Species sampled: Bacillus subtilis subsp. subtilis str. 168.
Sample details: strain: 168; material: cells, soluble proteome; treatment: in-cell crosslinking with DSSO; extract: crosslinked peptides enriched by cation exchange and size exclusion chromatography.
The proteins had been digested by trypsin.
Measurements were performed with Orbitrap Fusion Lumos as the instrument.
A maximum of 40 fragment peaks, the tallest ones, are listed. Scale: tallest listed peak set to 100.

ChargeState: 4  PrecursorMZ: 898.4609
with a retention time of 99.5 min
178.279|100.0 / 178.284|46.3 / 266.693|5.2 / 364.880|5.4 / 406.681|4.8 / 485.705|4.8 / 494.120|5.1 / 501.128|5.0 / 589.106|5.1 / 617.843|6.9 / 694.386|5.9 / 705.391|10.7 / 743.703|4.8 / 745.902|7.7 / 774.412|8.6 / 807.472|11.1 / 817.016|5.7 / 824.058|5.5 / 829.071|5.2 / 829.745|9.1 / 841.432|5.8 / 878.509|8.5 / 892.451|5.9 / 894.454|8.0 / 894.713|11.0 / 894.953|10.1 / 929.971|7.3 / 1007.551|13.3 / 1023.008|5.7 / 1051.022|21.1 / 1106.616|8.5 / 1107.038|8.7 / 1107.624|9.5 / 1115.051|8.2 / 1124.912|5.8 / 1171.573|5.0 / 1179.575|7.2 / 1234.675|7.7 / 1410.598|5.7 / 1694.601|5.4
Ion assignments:
617.843 → b12++
694.386 → b7
705.391 → y6
743.703 → y21+++
745.902 → b14++
774.412 → b15++
807.472 → b8
829.071 → y23+++
878.509 → b9
894.454 → y16++
894.953 → y16++ isotope
929.971 → y17++
1007.551 → b10
1051.022 → y20++
1106.616 → b11
1107.624 → b11 isotope
1115.051 → y21++
1234.675 → b12
Interpretation: TTVALHAIAEVQQQGGQAAFIDAEHALDPVYAQK - strong, 90%
PTMs: none | Formula: C159H248N44O51 | Calculated mass: 3589.8165 Da | Intensity explained: 38% | Bonds covered: 12 of 33 | Protein: Protein RecA (recA, P16971) | Species: Bacillus subtilis | Observed mass: 3589.814 Da | Order not fixed by the main ion series: T1-A7, G16-Q17, A19-D28, P29-K34